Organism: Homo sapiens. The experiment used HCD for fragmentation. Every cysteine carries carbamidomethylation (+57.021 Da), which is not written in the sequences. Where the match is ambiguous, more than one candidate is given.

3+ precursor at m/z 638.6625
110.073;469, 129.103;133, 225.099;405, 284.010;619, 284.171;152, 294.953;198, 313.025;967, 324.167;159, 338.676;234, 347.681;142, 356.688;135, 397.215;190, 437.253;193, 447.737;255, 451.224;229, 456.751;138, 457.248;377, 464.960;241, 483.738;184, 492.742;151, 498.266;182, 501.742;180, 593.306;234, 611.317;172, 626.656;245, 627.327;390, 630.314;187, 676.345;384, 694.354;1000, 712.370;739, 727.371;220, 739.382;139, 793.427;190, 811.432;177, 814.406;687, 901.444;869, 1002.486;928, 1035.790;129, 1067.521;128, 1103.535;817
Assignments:
imm H: 110.073
y_1-H2O: 129.103
b_2: 225.099
y_2: 284.171
b_3: 324.167
b_7-H2O 2+: 347.681
b_7 2+: 356.688
b_8-H2O 2+: 397.215
b_4: 437.253
b_9-H2O 2+: 447.737
y_8 2+: 451.224
b_9 2+: 456.751
y_9-H2O 2+: 492.742
b_10-H2O 2+: 498.266
y_9 2+: 501.742
b_6-H2O: 593.306
b_6: 611.317
b_7-H2O: 694.354
b_7: 712.370
y_6: 727.371
b_8-H2O: 793.427
b_8: 811.432
y_7: 814.406
y_8: 901.444
y_9: 1002.486
y_10: 1103.535
Shortlist:
* HSVLSSTVTTSSTDLNHK - 0.99
Modifications: none; Molecular formula: C79H132N24O31; Share of listed intensity explained: 67%; Taxon: Homo sapiens; Neutral mass: 1912.966 Da; Stretches of unproven order: H1-S2, T13-N16, H17-K18